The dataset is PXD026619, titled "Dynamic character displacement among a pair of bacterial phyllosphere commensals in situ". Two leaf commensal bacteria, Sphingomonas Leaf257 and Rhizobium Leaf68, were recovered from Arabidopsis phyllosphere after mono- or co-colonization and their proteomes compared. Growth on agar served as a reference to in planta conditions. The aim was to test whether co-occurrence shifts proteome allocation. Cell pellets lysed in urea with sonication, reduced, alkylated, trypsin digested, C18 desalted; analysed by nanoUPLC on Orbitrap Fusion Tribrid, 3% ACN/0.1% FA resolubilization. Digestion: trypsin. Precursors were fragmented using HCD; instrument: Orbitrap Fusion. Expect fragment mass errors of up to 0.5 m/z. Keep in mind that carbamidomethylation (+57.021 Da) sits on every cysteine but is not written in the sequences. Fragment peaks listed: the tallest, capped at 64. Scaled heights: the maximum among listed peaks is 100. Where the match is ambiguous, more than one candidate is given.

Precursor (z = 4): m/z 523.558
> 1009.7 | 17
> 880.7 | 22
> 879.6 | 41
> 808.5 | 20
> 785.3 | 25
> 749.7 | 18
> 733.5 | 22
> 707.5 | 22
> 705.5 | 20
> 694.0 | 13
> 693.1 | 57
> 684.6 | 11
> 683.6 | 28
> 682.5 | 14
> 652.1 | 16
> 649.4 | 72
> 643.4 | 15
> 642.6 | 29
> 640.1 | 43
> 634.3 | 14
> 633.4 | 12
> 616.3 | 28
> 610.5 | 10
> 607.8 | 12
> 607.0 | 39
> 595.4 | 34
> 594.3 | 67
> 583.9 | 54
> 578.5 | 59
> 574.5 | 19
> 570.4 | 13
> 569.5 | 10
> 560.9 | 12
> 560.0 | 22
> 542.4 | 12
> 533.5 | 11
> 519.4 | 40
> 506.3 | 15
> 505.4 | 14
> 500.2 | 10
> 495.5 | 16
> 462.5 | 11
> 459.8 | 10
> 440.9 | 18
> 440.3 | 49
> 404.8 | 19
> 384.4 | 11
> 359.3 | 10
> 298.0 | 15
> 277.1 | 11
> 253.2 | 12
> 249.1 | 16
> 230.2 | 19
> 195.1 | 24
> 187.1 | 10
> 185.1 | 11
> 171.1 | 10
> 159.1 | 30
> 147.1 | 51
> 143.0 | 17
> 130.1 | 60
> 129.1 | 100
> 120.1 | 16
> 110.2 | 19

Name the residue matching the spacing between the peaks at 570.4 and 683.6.
Difference 113.2, in line with leucine or isoleucine (L/I) (residue mass 113.1).

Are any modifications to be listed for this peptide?
No, there is none to report.

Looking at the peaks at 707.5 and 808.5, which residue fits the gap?
Gap: 101.0 | Match: threonine (T) | Residue mass: 101.0

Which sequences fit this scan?
HGISQALTKFEPVLRAPVK
Assignment confidence: 0.99
Lower-ranked matches: none in contention

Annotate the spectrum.
y1 = 147.1; y5 = 570.4; y6 = 683.6; y8 = 879.6; y8++ = 440.3; y10++ = 578.5; y11++ = 642.6; y12++ = 693.1; y13++ = 749.7; y14++ = 785.3; b2 = 195.1; b6 = 594.3; b6++ = 298.0; b7 = 707.5; b8 = 808.5; b10++ = 542.4; b11++ = 607.0; b16+++ = 583.9; b18+++ = 649.4; y1-H2O = 129.1; b5-NH3 = 506.3; b9-H2O++ = 459.8; b10-H2O++ = 533.5; y17+++ or y11-H2O++ = 633.4; precursor-H2O++++ = 519.4; imm(F) = 120.1; b6 iso1 = 595.4; y6 iso1 = 684.6; y8 iso1 = 880.7

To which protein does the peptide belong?
Small ribosomal subunit protein uS9 (rpsI, A0A147JAZ4, Sphingomonas sanguinis), residues 131 to 149.

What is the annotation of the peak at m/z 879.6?
What appears at m/z 879.6 is y8, namely the last 8 residues (PVLRAPVK), charge 1+.

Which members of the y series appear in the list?
y1, y5, y6, y8, y10, y11, y12, y13 and y14.

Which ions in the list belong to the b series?
b2, b6, b7, b8, b10, b11, b16 and b18.